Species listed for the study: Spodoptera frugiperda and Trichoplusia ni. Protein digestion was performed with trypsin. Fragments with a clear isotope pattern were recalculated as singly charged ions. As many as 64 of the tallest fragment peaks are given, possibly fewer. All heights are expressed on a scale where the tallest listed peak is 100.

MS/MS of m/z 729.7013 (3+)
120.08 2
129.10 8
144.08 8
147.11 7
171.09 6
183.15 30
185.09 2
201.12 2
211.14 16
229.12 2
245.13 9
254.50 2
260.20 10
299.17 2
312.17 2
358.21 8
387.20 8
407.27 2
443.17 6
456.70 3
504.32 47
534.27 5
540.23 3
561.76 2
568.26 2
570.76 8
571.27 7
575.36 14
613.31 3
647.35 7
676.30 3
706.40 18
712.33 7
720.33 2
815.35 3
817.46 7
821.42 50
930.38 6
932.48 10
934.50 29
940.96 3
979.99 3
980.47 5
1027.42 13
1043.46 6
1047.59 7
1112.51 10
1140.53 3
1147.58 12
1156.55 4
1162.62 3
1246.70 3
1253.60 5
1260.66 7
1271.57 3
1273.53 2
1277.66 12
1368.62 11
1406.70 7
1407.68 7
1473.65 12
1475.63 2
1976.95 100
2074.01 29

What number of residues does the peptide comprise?
Length: 19 residues.

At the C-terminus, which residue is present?
Lysine [K].

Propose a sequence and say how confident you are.
LPPSEEKEDDLLDMAPFLK, probability 99%

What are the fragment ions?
{"F immonium": 120.08, "y1-H2O": 129.10, "y1": 147.11, "a2": 183.15, "int. PS": 185.09, "int. DL-CO": 201.12, "b2": 211.14, "int. DL": 229.12, "int. PF": 245.13, "y2": 260.20, "int. PFL": 358.21, "y3": 407.27, "int. PSEE": 443.17, "y4": 504.32, "int. PPSEE": 540.23, "b10-H2O²⁺": 561.76, "b10²⁺": 570.76, "y5": 575.36, "y6": 706.40, "y7": 821.42, "y8": 934.50, "y17-H2O²⁺": 979.99, "y17-NH3²⁺": 980.47, "y9": 1047.59, "a10": 1112.51, "b10": 1140.53, "y10": 1162.62, "b11": 1253.60, "y11": 1277.66, "y12": 1406.70, "y17": 1976.95, "y18": 2074.01}

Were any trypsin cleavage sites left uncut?
1 missed, following K7.

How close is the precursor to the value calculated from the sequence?
That is an error of +0.2 ppm, since the calculated m/z is 729.7012.

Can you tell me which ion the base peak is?
The annotation at m/z 1976.95 is y17, which stands for the last 17 residues (PSEEKEDDLLDMAPFLK), charge 1+.